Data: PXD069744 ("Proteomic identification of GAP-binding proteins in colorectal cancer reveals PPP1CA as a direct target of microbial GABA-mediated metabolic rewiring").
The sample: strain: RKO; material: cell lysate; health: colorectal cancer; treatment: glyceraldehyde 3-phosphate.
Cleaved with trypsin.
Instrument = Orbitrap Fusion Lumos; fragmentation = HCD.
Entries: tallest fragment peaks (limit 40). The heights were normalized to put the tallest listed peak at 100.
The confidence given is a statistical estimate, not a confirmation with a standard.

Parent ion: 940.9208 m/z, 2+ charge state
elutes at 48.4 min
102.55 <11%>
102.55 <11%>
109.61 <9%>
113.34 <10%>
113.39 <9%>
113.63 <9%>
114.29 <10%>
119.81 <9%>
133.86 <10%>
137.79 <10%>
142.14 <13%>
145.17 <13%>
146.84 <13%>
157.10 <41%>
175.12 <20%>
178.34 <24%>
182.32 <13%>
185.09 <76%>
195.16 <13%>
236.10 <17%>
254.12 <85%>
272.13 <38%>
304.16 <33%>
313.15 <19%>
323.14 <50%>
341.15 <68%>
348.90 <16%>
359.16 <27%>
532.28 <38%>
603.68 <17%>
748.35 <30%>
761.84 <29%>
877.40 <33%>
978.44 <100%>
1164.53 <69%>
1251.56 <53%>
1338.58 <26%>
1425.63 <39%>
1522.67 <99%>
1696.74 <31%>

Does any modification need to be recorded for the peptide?
None.

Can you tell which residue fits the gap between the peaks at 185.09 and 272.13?
The spacing comes out at 87.04. That corresponds to serine (S), residue mass 87.03.

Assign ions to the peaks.
175.12 y1+; 304.16 y2+; 532.28 y4+; 748.35 y6+; 877.40 y7+; 978.44 y8+; 1164.53 y9+; 1251.56 y10+; 1338.58 y11+; 1425.63 y12+; 1522.67 y13+; 761.84 y13++; 1696.74 y15+; 185.09 b2+; 272.13 b3+; 359.16 b4+; 254.12 b3-H2O+; 341.15 b4-H2O+; 157.10 a2+

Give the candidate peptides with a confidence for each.
  SPSSPSSSWTETDVEER, 0.99